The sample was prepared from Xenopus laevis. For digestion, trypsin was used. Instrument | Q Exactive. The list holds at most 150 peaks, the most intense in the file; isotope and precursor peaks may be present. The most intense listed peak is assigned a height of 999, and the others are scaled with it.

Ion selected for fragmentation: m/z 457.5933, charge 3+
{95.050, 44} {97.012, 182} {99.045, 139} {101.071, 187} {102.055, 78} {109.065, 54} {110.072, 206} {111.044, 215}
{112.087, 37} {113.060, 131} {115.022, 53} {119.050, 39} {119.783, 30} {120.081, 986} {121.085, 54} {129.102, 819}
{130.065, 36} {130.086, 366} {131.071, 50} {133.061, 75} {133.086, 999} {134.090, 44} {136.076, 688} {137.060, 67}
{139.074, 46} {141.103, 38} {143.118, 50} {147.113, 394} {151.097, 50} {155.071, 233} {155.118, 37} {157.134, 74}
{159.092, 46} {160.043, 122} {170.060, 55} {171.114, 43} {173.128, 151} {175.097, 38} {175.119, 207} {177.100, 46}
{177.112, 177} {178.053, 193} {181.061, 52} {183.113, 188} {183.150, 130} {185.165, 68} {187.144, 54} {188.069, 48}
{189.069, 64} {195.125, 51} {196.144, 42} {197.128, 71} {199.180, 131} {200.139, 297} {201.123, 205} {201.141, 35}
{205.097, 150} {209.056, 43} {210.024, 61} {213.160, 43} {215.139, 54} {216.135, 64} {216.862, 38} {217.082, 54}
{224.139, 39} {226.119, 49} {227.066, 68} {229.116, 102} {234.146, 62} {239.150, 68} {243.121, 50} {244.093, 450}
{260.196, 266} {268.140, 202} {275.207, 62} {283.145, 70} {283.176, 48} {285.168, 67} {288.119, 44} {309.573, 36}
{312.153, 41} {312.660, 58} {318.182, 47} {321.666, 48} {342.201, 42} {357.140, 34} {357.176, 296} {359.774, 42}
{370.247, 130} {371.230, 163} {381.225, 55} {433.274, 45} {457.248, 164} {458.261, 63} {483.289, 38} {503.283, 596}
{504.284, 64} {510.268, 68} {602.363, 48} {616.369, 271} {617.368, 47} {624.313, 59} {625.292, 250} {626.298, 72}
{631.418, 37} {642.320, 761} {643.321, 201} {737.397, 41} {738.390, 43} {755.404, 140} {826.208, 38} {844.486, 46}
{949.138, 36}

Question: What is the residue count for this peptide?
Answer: Residues: 11.

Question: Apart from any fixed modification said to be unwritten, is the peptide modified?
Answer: The answer is no.

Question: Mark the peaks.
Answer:
  101.071 a1
  102.055 imm E
  112.087 imm R-NH3
  129.102 y1-H2O
  130.086 y1-NH3
  147.113 y1
  260.196 y2
  268.140 b2-NH3
  285.168 b2
  312.660 b5-H2O^2+
  321.666 b5^2+
  342.201 int DLI
  357.176 int IDQ
  370.247 y3-H2O
  371.230 y3-NH3
  381.225 b3-NH3
  503.283 y4
  504.284 y4 13C
  510.268 b4-NH3
  616.369 y5
  617.368 y5 13C
  624.313 b5-H2O
  625.292 b5-NH3
  626.298 b5-NH3 13C
  642.320 b5
  643.321 b5 13C
  737.397 b6-H2O
  738.390 b6-NH3
  755.404 b6
  844.486 y7

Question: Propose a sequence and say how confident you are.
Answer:
  QRLEDLIDQIK 0.99

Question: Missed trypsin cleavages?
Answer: Cleavage was missed after R2, for a total of 1.